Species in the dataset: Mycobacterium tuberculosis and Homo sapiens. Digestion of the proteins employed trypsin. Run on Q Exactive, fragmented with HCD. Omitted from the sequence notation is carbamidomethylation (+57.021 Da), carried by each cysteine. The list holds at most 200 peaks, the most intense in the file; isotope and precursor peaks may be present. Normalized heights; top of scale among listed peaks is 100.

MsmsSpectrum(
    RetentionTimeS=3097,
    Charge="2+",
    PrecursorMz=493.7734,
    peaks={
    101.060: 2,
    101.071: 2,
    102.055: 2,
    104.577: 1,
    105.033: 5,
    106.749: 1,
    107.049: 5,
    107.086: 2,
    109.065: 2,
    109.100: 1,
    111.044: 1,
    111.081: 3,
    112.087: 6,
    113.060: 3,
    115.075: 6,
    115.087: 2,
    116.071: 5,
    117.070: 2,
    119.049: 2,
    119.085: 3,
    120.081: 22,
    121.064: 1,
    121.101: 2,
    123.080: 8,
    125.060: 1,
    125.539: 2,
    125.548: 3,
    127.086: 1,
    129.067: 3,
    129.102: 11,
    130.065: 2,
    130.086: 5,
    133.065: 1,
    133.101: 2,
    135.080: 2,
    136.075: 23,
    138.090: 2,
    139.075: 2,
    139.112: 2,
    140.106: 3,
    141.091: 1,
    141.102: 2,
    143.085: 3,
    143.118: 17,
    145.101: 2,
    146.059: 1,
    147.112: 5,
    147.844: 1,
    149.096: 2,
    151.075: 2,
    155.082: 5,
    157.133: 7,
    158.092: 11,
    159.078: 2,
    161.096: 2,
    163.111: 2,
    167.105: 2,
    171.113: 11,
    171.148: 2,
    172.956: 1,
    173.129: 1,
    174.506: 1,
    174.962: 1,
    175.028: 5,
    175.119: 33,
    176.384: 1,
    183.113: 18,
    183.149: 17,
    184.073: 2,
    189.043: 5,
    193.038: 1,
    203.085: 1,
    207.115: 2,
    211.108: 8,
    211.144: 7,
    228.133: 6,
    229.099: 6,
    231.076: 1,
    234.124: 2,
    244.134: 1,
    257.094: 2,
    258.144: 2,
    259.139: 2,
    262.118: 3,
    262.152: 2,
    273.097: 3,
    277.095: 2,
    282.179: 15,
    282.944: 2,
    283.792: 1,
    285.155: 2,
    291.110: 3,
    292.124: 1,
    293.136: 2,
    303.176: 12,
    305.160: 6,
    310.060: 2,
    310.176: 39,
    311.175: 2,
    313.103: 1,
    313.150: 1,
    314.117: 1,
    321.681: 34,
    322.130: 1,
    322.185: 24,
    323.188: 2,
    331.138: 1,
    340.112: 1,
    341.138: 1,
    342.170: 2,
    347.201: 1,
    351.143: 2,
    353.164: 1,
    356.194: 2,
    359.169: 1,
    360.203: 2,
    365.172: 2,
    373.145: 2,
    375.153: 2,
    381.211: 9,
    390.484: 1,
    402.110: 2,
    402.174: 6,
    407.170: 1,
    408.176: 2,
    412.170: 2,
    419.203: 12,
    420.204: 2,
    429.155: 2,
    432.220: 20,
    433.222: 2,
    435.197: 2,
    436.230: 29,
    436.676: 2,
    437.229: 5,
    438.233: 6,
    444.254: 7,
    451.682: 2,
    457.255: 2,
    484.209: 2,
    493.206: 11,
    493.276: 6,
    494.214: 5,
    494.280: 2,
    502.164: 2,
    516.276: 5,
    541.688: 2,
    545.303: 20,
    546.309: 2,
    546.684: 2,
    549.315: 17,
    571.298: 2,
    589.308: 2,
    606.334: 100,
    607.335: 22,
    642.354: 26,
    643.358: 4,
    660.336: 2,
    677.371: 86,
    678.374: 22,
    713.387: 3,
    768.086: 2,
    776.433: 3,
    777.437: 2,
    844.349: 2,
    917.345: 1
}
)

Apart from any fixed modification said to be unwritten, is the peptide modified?
Yes, specifically cyclisation to pyroglutamate on the N-terminus.

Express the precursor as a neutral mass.
From (m/z − 1.00728) × 2 we get 985.532 Da.

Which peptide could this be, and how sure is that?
{"(pyro)-QVVAGLNFR": "99%"}

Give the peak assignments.
y1 +R: 175.119
y3 +NF: 436.230
y4 +L: 549.315
y5 +G: 606.334
y6 +A: 677.371
y7 +V: 776.433
b2 +(pyro)-QV: 211.108
b3 +V: 310.176
b4 +A: 381.211
b5 +G: 438.233
y1-17: 158.092
y2-17: 305.160
y3-17: 419.203
y5-17: 589.308
a2: 183.113
a3: 282.179
int(AG): 129.067
int(VA-28): 143.118
int(VA): 171.113
int(LN): 228.133
int(NF-28): 234.124
int(NF): 262.118
int(GLN): 285.155
int(AGLN): 356.194
int(GLNF): 432.220
imm(Q): 101.071
imm(R-17): 112.087
imm(F): 120.081
y3-17 iso1: 420.204
int(GLNF) iso1: 433.222
y3 iso1: 437.229
y5 iso1: 607.335
y6 iso1: 678.374
y7 iso1: 777.437

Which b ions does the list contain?
b2, b3, b4 and b5.